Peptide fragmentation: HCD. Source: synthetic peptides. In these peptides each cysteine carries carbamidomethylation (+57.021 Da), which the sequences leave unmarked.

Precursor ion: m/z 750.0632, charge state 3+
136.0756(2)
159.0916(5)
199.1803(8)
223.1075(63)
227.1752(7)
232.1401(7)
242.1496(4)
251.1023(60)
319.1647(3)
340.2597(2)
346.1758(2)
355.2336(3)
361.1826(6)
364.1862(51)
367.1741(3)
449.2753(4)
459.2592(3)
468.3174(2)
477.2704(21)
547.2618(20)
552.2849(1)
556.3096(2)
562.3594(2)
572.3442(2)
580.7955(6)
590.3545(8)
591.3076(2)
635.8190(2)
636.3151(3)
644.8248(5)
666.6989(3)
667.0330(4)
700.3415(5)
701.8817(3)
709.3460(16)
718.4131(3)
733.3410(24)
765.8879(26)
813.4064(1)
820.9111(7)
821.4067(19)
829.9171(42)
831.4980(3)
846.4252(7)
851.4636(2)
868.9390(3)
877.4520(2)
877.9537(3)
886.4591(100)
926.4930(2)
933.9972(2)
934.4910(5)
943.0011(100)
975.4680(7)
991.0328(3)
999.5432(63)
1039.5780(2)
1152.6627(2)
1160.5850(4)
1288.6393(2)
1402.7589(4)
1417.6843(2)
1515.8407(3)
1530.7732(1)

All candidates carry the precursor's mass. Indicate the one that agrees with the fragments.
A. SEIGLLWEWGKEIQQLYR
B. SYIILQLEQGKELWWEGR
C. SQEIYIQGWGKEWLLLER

B. Matched ions (b and y): 0 for A, 30 for B and 0 for C.

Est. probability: 99%
Identified fragments:
232.1401	y2
361.1826	y3
547.2618	y4
733.3410	y5
367.1741	y5^2
846.4252	y6
975.4680	y7
552.2849	y8^2
1160.5850	y9
580.7955	y9^2
1288.6393	y10
644.8248	y10^2
1417.6843	y11
709.3460	y11^2
1530.7732	y12
765.8879	y12^2
829.9171	y13^2
886.4591	y14^2
943.0011	y15^2
999.5432	y16^2
666.6989	y16^3
251.1023	b2
364.1862	b3
477.2704	b4
590.3545	b5
718.4131	b6
831.4980	b7
1402.7589	b12
701.8817	b12^2
1515.8407	b13
851.4636	b14^2
635.8190	y10-H2O^2
636.3151	y10-NH3^2
700.3415	y11-H2O^2
820.9111	y13-H2O^2
821.4067	y13-NH3^2
877.4520	y14-H2O^2
877.9537	y14-NH3^2
933.9972	y15-H2O^2
934.4910	y15-NH3^2
991.0328	y16-NH3^2
346.1758	b3-H2O
459.2592	b4-H2O
572.3442	b5-H2O
223.1075	a2
449.2753	a4
562.3594	a5
199.1803	II-CO internal
227.1752	II internal
242.1496	LQ internal
340.2597	IIL internal
355.2336	ILQ internal
468.3174	IILQ internal
136.0756	Y immonium
159.0916	W immonium
667.0330	y16^3+i